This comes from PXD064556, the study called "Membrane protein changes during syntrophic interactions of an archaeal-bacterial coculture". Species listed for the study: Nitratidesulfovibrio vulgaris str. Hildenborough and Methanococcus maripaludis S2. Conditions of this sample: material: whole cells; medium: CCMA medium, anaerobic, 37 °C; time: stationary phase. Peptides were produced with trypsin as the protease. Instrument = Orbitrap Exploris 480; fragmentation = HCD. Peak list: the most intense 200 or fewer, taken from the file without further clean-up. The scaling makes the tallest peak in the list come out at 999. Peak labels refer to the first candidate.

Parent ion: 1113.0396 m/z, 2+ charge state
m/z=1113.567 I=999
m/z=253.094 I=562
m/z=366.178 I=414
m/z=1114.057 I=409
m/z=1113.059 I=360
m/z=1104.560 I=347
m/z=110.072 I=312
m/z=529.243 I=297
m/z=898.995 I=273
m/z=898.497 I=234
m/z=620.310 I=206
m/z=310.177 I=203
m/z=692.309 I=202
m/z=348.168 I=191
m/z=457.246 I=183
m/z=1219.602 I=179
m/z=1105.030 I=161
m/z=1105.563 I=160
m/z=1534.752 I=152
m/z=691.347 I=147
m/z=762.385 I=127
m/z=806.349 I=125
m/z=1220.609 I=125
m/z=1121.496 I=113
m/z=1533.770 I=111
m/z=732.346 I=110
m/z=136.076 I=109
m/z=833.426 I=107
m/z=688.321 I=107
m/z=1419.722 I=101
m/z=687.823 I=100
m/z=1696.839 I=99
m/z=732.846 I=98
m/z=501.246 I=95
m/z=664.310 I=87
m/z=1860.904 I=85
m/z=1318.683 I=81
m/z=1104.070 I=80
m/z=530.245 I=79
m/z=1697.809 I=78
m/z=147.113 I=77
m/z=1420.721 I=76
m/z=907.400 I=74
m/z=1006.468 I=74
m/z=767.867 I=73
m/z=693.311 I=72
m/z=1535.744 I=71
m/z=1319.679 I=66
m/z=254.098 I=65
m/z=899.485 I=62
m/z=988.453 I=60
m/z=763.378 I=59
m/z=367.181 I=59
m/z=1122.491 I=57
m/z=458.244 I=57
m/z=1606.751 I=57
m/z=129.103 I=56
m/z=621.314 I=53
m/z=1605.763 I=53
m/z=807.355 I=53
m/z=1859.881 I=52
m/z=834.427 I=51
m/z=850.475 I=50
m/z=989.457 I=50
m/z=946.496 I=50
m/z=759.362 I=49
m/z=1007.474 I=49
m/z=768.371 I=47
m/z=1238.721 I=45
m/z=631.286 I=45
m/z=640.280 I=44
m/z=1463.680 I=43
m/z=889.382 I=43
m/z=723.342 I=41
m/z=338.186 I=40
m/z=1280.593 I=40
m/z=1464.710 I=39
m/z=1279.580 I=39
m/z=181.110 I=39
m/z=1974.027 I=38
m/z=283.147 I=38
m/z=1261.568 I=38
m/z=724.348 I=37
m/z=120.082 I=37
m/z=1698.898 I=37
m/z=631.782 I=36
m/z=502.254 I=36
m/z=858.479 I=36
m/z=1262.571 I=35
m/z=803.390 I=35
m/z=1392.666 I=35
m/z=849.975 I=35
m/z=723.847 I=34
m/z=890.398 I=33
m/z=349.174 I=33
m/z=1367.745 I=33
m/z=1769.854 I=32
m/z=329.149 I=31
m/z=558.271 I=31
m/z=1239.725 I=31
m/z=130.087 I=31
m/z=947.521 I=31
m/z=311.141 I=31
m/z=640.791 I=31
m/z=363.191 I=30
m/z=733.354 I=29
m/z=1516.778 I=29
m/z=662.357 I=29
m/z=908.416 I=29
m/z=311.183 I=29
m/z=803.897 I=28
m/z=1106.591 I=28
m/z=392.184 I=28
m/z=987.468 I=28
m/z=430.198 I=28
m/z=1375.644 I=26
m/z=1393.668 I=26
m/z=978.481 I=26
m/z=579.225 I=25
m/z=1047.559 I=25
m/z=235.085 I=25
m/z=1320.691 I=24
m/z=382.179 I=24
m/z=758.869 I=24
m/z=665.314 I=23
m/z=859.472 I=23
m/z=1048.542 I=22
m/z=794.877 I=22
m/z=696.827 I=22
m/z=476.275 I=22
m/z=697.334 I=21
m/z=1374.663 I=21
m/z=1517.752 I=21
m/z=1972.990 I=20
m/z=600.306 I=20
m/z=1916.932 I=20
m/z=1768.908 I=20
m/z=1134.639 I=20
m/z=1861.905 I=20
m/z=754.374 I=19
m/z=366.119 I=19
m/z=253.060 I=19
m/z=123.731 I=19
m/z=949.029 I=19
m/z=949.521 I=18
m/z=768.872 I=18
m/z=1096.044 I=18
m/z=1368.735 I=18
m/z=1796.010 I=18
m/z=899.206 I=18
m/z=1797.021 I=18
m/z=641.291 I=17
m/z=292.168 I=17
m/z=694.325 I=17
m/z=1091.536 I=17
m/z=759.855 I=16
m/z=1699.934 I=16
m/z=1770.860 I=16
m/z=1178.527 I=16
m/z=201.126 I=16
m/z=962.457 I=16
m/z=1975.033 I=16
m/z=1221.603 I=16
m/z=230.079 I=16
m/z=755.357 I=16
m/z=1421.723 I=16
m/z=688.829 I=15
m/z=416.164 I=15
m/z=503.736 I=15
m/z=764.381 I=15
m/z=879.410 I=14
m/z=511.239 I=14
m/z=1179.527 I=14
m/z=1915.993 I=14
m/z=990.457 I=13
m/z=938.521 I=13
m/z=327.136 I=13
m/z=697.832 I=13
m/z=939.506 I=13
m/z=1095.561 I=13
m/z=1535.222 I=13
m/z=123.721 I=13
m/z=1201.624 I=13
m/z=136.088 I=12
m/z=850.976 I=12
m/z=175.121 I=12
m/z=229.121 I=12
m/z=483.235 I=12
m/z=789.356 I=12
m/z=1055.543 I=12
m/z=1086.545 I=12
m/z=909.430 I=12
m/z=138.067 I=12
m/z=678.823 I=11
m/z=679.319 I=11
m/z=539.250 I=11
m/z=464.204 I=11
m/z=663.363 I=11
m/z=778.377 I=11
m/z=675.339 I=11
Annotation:
y1 147.113
y2 310.177
y3 457.246
y4 620.310
y5 691.347
y6 762.385
y7 833.426
y8 946.496
y9 1047.559
y11 1219.602
y12 1318.683
y13 1419.722
y14 1533.770
y15 1696.839
y16 1859.881
y17 1972.990
b2 253.094
b3 366.178
b4 529.243
b5 692.309
b6 806.349
b7 907.400
b8 1006.468
b9 1121.496
b10 1178.527
b11++ 640.280
b12++ 696.827
b13 1463.680
b13++ 732.346
b14++ 767.867
b15 1605.763
b15++ 803.390
y1-H2O 129.103
y1-NH3 130.087
y2-H2O 292.168
y17-NH3++ 978.481
b2-H2O 235.085
b3-H2O 348.168
b4-H2O 511.239
b7-H2O 889.382
b8-H2O 988.453
b11-H2O 1261.568
b11-H2O++ 631.286
b12-H2O++ 687.823
b12-NH3++ 688.321
b13-H2O++ 723.342
b14-H2O++ 758.869
b14-NH3++ 759.362
b15-NH3++ 794.877
a3 338.186
a4 501.246
a5 664.310
internal TV 201.126
internal DI 229.121
internal YF-CO 283.147
internal YF 311.141
internal YY 327.136
internal AYF 382.179
internal DIY 392.184
H immonium 110.072
F immonium 120.082
Y immonium 136.076
b2 iso1 254.098
y2 iso1 311.183
b3-H2O iso1 349.174
b3 iso1 367.181
a4 iso1 502.254
b4 iso1 530.245
y4 iso1 621.314
b11-H2O++ iso1 631.782
a5 iso1 665.314
b5 iso1 693.311
b12++ iso1 697.334
b12++ iso2 697.832
b13-H2O++ iso1 723.847
b13-H2O++ iso2 724.348
b13++ iso1 732.846
b13++ iso2 733.354
b14++ iso1 768.371
b14++ iso2 768.872
b15++ iso1 803.897
b6 iso1 807.355
y7 iso1 834.427
b8-H2O iso1 989.457
b8-H2O iso2 990.457
b8 iso1 1007.474
b9 iso1 1122.491
b10 iso1 1179.527
y11 iso1 1220.609
y11 iso2 1221.603
b11-H2O iso1 1262.571
y12 iso1 1319.679
y12 iso2 1320.691
y13 iso1 1420.721
y13 iso2 1421.723
Call: HDIYYNTVDGTLAAAYFYK
Chance of being right: 0.99
Modified residues: none | Chemical formula: C105H145N23O31 | Monoisotopic mass: 2224.0477 Da | Matched intensity: 57% | Bonds covered: 17 of 18 | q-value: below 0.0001 | Protein: Adenylate kinase (adk, Q72AR0) | Position in protein: 174-192 | Measured neutral mass: 2224.065 Da
Probably co-isolated: NDVTPPPHEPGLLPVWLSEK (2+, m/z 1113.09): b2 230.079, b3 329.149, y3 363.191, b4 430.198, y4 476.275, y5 662.357, y7 858.479, y11 1238.721